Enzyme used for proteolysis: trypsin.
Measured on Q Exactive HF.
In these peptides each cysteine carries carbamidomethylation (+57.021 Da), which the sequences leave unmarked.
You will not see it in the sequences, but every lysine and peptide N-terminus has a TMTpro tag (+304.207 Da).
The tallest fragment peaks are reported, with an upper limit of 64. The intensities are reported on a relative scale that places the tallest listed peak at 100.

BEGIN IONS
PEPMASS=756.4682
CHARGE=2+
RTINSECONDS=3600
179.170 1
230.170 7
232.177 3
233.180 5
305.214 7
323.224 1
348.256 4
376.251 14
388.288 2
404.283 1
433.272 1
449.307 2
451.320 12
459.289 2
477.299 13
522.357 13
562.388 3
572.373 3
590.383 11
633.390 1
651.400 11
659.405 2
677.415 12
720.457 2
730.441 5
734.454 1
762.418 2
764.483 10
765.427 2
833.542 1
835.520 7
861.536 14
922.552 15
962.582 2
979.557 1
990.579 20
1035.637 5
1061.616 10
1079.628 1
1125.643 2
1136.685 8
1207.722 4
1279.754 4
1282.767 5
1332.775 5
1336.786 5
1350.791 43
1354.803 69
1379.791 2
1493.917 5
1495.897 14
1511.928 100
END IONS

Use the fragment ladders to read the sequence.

Precursor m/z 756.4682 at 2+ works out to 1510.922 Da neutral mass.

With water plus a proton (19.018) as the starting point, the y ladder from the C-terminus reads:
y1 451.320: +432.302 = K(+304.21)
y2 522.357: +71.037 = A
y3 651.400: +129.043 = E
y4 764.483: +113.083 = L/I
y5 835.520: +71.037 = A
y6 922.552: +87.032 = S
y7 1035.637: +113.085 = L/I
y8 1136.685: +101.048 = T
Beyond the last y ion, up to the whole peptide (MH+): 375.24 = A with the terminal +304.21

b-ion series, N-terminus onward, starting at 1.007 (a proton):
b1 376.251: +375.244 = A with the terminal +304.21
b2 477.299: +101.048 = T
b3 590.383: +113.084 = L/I
b4 677.415: +87.032 = S
b6 861.536: +184.121 = a gap that could be A + L/I
b7 990.579: +129.043 = E
b8 1061.616: +71.037 = A
The last b ion falls 432.30 short of MH+ minus water, which corresponds to K(+304.21)

ATISALEAK is the matched peptide, and its calculated mass is 1510.922 Da. Caveat: nothing in these steps tells L from I.

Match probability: 0.99
Peaks accounted for:
451.320,y1
522.357,y2
651.400,y3
764.483,y4
835.520,y5
922.552,y6
1035.637,y7
1136.685,y8
376.251,b1
477.299,b2
590.383,b3
677.415,b4
861.536,b6
990.579,b7
1061.616,b8
633.390,y3-H2O
459.289,b2-H2O
572.373,b3-H2O
659.405,b4-H2O
730.441,b5-H2O
348.256,a1
449.307,a2
562.388,a3
833.542,a6
962.582,a7
1511.928,parent
305.214,whole tag